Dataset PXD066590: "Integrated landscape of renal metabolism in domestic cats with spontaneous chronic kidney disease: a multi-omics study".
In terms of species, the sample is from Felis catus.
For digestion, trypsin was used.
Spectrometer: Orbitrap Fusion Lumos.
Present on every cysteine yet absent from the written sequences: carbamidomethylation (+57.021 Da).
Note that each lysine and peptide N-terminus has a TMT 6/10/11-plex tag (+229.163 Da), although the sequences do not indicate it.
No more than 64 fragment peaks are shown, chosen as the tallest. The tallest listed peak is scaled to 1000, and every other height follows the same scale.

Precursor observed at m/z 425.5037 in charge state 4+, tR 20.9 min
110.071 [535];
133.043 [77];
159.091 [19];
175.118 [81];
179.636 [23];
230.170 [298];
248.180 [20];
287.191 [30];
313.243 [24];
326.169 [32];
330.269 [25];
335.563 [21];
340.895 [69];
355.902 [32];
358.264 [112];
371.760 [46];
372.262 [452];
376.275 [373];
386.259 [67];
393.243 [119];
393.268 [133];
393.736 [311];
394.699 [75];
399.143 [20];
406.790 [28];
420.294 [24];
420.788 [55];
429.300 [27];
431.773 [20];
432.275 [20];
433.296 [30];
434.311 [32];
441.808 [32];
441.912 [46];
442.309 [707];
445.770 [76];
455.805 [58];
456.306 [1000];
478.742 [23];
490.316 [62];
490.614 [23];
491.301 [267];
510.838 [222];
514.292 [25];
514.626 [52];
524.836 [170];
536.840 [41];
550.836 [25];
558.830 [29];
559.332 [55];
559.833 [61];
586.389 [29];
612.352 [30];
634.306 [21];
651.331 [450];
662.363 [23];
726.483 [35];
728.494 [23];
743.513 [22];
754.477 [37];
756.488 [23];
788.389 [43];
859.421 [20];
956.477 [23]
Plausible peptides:
1. GVKPAHCDK (99%)
Mods: only the fixed ones
Elemental formula: C66[13C]12H130N17[15N]3O19S
Theoretical neutral mass: 1697.9855 Da
Mass error: +0.1 ppm
Bond coverage: 8 of 8
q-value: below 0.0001
Protein: Ketimine reductase mu-crystallin (CRYM, A0ABI7YTM2)
Species: Felis catus
Measured neutral mass: 1697.986 Da
Stretches of unproven order: none
Fragment assignments: y1 = 376.28, y2 = 491.30, y3 = 651.33, y3(2+) = 326.17, y4 = 788.39, y4(2+) = 394.70, y5 = 859.42, y6 = 956.48, y6(2+) = 478.74, b1 = 287.19, b2 = 386.26, b3 = 743.51, b3(2+) = 372.26, b4(2+) = 420.79, b5(2+) = 456.31, b6(2+) = 524.84, b8(2+) = 662.36, b8(3+) = 441.91, y3-17 = 634.31, b3-17 = 726.48, a2 = 358.26, immonium H = 110.07, immonium C(cam) = 133.04, whole tag = 230.17